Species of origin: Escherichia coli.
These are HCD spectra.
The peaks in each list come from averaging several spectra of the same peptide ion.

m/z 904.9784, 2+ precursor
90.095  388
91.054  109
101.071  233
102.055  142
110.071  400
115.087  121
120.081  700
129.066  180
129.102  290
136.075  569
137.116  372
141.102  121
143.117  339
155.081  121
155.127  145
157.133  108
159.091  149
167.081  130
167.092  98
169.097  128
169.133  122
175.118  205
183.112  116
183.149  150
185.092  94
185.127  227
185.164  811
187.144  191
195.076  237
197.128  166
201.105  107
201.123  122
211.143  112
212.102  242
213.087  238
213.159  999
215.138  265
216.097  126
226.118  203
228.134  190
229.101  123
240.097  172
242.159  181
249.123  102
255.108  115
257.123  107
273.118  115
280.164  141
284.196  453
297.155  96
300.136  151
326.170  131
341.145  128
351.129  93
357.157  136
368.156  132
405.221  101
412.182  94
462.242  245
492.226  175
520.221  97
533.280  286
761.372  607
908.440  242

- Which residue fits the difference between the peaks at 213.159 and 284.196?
  The residue mass of alanine (A) is 71.037, which matches the gap of 71.037.

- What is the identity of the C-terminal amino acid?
  It is lysine (K).

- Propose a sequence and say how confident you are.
  LVAVGNTFVFPMAGYSK(+8)
Match confidence: 0.99

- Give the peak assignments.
    213.159 b2
  185.164 a2
  120.081 imm(F)
  761.372 y7
  136.075 imm(Y)
  284.196 b3
  137.116 y1-H2O
  533.280 y5
  462.242 y4
  908.440 y8
  228.134 internal AVG
  242.159 y2
  300.136 internal PMA
  155.127 y1
  357.157 internal PMAG
  255.108 internal GNT-H2O
  273.118 internal GNT
  405.221 y3
  520.221 internal PMAGY